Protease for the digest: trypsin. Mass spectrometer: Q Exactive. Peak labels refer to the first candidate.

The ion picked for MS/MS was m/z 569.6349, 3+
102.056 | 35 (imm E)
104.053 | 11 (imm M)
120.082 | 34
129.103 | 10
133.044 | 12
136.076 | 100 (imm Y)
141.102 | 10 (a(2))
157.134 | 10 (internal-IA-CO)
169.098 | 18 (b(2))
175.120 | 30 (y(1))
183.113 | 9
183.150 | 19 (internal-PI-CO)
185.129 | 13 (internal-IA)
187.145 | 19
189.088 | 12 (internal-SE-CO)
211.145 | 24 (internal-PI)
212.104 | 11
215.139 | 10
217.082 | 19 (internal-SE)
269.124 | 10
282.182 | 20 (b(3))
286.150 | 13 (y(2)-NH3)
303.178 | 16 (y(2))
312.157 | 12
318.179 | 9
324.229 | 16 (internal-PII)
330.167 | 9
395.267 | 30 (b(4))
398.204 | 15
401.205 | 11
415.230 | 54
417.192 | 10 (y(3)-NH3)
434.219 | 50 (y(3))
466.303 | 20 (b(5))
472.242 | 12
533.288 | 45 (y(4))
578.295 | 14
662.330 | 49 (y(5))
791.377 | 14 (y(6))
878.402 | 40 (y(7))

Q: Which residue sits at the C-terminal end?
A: Arginine (R)

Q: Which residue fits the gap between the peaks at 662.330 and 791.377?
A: Spacing 129.047 -> glutamate (E), residue mass 129.043.

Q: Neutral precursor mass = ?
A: Take the m/z, subtract 1.00728, multiply what remains by 3, and you get 1705.883 Da.

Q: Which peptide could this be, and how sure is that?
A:
  APIIAVTYSEEVMQR 99%

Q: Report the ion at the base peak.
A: The peak at m/z 136.076 belongs to imm Y, i.e. the immonium ion of tyrosine.

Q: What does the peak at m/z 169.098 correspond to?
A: m/z 169.098: b(2), the first 2 residues (AP), charge 1+.